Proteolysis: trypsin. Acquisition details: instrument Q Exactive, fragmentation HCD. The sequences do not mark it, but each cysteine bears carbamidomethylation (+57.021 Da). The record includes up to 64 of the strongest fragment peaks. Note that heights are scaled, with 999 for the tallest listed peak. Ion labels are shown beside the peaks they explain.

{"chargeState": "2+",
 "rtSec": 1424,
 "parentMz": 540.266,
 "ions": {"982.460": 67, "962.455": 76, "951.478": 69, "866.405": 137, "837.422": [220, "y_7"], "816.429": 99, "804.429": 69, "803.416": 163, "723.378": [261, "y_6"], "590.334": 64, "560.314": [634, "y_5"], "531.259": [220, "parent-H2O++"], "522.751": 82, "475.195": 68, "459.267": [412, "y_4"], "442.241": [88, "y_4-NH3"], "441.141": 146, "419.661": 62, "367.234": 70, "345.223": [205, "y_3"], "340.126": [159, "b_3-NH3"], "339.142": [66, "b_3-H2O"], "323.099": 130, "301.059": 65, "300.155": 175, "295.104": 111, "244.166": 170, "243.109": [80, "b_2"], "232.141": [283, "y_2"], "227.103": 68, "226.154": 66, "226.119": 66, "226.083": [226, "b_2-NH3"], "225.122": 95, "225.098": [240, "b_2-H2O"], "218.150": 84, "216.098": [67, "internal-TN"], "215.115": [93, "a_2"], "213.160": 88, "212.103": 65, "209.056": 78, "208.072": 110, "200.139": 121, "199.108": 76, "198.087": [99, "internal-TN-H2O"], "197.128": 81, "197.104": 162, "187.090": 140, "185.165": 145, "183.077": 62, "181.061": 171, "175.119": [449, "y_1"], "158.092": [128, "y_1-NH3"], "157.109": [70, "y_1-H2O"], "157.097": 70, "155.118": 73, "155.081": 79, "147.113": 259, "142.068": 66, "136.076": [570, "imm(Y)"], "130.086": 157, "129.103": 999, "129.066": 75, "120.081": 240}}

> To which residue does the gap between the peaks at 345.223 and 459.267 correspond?
With a residue mass of 114.043, asparagine (N) matches the gap of 114.044.

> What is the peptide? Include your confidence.
QNNYTNLGR
P(correct): 0.99
Close rivals: nothing close

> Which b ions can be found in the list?
b2.

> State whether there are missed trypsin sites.
It has none.